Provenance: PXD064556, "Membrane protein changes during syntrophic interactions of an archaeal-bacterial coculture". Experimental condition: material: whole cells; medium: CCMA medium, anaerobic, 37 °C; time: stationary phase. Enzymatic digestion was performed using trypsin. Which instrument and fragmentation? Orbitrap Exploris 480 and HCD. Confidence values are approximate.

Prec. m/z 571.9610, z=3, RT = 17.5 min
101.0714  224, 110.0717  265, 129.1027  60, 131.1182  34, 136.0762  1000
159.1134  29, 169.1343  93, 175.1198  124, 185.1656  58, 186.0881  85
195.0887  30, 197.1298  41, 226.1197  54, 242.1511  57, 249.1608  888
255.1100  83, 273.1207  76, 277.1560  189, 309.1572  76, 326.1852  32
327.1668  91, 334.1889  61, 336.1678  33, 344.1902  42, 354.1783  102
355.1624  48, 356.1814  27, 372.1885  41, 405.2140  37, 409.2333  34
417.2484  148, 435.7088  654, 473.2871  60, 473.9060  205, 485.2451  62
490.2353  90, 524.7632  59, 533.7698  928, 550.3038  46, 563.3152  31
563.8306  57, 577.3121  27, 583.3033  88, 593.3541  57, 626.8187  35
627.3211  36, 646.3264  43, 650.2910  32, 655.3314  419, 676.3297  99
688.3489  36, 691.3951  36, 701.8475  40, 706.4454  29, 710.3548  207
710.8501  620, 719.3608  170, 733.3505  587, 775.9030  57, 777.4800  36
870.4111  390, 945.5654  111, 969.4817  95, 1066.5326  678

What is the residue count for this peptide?
16 residues.

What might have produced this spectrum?
#1 YLQGSVPVHGGSDLER - 0.99

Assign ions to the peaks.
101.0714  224 [imm Q], 110.0717  265 [imm H], 129.1027  60 [none], 131.1182  34 [none], 136.0762  1000 [imm Y]
159.1134  29 [none], 169.1343  93 [int VP-CO], 175.1198  124 [y1], 185.1656  58 [none], 186.0881  85 [int QG]
195.0887  30 [int HG], 197.1298  41 [int VP], 226.1197  54 [none], 242.1511  57 [int LQ], 249.1608  888 [a2]
255.1100  83 [int QGS-H2O], 273.1207  76 [int QGS], 277.1560  189 [b2], 309.1572  76 [none], 326.1852  32 [none]
327.1668  91 [none], 334.1889  61 [int PVH], 336.1678  33 [none], 344.1902  42 [none], 354.1783  102 [none]
355.1624  48 [none], 356.1814  27 [none], 372.1885  41 [int QGSV], 405.2140  37 [b3], 409.2333  34 [none]
417.2484  148 [y3], 435.7088  654 [y8^2], 473.2871  60 [none], 473.9060  205 [none], 485.2451  62 [y9^2]
490.2353  90 [none], 524.7632  59 [y10-H2O^2], 533.7698  928 [y10^2], 550.3038  46 [none], 563.3152  31 [none]
563.8306  57 [none], 577.3121  27 [none], 583.3033  88 [y11^2], 593.3541  57 [none], 626.8187  35 [y12^2]
627.3211  36 [y12^2 M+1], 646.3264  43 [y13-H2O^2], 650.2910  32 [none], 655.3314  419 [y13^2], 676.3297  99 [y6]
688.3489  36 [none], 691.3951  36 [none], 701.8475  40 [none], 706.4454  29 [none], 710.3548  207 [y14-H2O^2]
710.8501  620 [y14-NH3^2], 719.3608  170 [y14^2], 733.3505  587 [y7], 775.9030  57 [y15^2], 777.4800  36 [none]
870.4111  390 [y8], 945.5654  111 [none], 969.4817  95 [y9], 1066.5326  678 [y10]

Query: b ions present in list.
b2 and b3.

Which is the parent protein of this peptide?
Vitamin B12-dependent ribonucleotide reductase (DVU_3379, Q725P5, Nitratidesulfovibrio vulgaris), residues 734 to 749.

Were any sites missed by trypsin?
No missed sites.

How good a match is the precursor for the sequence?
The deviation from the calculated m/z of 571.9567 is +7.6 ppm.